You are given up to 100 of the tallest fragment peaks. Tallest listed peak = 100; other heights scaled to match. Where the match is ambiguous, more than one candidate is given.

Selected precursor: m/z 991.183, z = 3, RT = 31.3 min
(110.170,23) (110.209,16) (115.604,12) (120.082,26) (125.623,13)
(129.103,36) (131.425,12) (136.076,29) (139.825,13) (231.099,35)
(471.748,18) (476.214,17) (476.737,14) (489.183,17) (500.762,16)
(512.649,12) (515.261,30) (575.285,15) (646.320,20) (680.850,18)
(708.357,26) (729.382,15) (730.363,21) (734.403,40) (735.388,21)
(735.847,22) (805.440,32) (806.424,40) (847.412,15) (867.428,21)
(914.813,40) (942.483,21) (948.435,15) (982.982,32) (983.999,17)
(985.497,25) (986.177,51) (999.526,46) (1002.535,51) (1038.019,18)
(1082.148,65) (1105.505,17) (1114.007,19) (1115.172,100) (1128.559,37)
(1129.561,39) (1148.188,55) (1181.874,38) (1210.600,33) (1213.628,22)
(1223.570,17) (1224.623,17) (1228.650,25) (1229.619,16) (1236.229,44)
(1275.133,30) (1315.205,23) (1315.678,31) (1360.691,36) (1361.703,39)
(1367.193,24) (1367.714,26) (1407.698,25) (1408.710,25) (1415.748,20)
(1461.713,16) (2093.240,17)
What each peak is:
m/z 1002.535: b8
m/z 999.526: y10
m/z 734.403: y7
m/z 806.424: y16^2
m/z 1129.561: y11+i
m/z 1361.703: b25-18^2
m/z 1128.559: y11
m/z 1360.691: b11
m/z 231.099: b2
m/z 1210.600: y12-17
m/z 805.440: y8
m/z 136.076: imm(Y)
m/z 120.082: imm(F)
m/z 708.357: y14^2
m/z 985.497: y19^2
m/z 1213.628: b10
m/z 942.483: y9
m/z 471.748: y9^2
m/z 680.850: b11^2
m/z 729.382: b12^2
First choice: TEIPYREIPNFPVSTVEGHAGQAVFGR (confidence 0.90)
PTMs: none
Molecular formula: C134H203N37O40
Intensity explained: 34%
Bonds covered: 11 of 26
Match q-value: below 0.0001
Protein: Purine nucleoside phosphorylase (DEACI_2543, A0A8S0W8U4)
Position in protein: 50-76
Measured neutral mass: 2970.527 Da
Order not shown by the fragments: T1-E2, I3-I8, P9-N10, S14-V16, G21-R27

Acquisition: Sample: Acididesulfobacillus acetoxydans. Sample conditions: strain: DSM 29876; material: cells; medium: anoxic basal medium with glycerol and yeast extract; time: mid-exponential phase; treatment: nitrate as electron acceptor (20 mM nitrate). Protein cleavage by trypsin. Spectra were acquired by HCD fragmentation; the instrument was Orbitrap Exploris 480.